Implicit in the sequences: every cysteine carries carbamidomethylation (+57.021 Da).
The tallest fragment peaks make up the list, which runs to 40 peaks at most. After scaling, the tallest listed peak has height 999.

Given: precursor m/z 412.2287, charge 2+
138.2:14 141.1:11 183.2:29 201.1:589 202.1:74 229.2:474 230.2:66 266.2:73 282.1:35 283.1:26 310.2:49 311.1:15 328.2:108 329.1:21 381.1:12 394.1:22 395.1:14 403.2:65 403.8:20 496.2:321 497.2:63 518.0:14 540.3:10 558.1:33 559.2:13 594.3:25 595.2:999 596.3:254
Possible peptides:
1. DLVDDLK(+6) (0.99)
PTMs: a heavy SILAC label on K7
Chemical formula: C29[13C]6H60N8O14
Monoisotopic mass: 822.4430 Da
Bonds covered: 3 of 6
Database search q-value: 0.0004
Protein: Annexin A5 (Anxa5, P48036)
Protein positions: 62-68
Organism: Mus musculus
Measured neutral mass: 822.443 Da
Residues whose order the peaks leave open: D1-L2, L6-K7
What each peak is: [(266.2, "y2"), (496.2, "y4"), (595.2, "y5"), (229.2, "b2"), (328.2, "b3"), (558.1, "b5"), (310.2, "b3-H2O"), (201.1, "a2"), (403.2, "precursor-H2O²⁺"), (497.2, "y4 M+1"), (559.2, "b5 M+1"), (596.3, "y5 M+1")]

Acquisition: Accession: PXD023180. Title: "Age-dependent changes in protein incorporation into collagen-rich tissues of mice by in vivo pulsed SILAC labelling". This one is from Mus musculus. Sample conditions: treatment: pulsed SILAC heavy lysine diet. Digest: trypsin. Precursors were fragmented using CID. Fragment tolerance: 0.5 m/z.